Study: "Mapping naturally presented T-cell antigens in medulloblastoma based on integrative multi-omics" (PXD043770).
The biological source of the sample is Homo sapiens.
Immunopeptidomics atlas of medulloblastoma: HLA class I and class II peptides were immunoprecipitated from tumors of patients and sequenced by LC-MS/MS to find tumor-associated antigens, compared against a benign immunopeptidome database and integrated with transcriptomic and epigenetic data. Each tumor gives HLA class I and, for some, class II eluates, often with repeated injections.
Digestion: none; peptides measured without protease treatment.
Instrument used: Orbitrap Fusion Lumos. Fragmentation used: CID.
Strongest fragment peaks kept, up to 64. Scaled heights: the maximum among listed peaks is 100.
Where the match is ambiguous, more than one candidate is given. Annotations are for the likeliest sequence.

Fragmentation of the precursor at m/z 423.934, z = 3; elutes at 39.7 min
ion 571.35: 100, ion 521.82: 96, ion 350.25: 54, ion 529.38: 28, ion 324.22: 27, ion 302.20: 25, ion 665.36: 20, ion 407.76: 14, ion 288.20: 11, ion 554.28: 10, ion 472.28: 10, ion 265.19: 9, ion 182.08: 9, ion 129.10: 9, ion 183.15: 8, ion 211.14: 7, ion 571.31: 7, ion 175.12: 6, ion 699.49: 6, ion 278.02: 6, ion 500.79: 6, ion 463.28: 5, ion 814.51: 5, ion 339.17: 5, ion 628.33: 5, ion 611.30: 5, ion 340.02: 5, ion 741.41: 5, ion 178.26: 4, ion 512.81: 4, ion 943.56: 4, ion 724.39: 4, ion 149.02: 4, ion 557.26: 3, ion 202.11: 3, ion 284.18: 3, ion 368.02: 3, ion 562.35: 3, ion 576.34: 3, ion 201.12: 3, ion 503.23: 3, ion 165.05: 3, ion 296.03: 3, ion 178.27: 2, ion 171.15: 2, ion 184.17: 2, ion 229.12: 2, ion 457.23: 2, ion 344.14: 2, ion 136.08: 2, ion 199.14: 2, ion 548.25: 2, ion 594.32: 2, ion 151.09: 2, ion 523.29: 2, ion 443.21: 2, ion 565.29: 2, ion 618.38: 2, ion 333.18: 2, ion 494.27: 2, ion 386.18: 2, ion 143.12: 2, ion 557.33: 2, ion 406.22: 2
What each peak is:
- 171.15: VV-28 internal
- 175.12: y(1)
- 199.14: VV internal
- 201.12: VE-28 internal
- 211.14: b(2)-17
- 229.12: VE internal
- 265.19: y(4)^2+
- 288.20: y(2)
- 344.14: VED internal
- 350.25: y(6)^2+
- 407.76: y(7)^2+
- 443.21: VVED internal
- 463.28: y(8)-18^2+
- 472.28: y(8)^2+
- 512.81: y(9)-18^2+
- 521.82: y(9)^2+
- 529.38: y(4)
- 554.28: b(5)-17
- 562.35: y(10)-18^2+
- 571.31: b(5)
- 571.35: y(10)^2+
- 611.30: b(6)-17
- 628.33: b(6)
- 699.49: y(6)
- 724.39: b(7)-17
- 741.41: b(7)
- 814.51: y(7)
- 943.56: y(8)
Suggested sequence: KVVEDGILKLR 99%
Modified residues: none; Formula: C57H104N16O16; Calculated monoisotopic mass: 1268.7816 Da; Bond coverage: 9 of 10; Protein match: Catenin alpha-1 (CTNNA1, P35221); Organism: Homo sapiens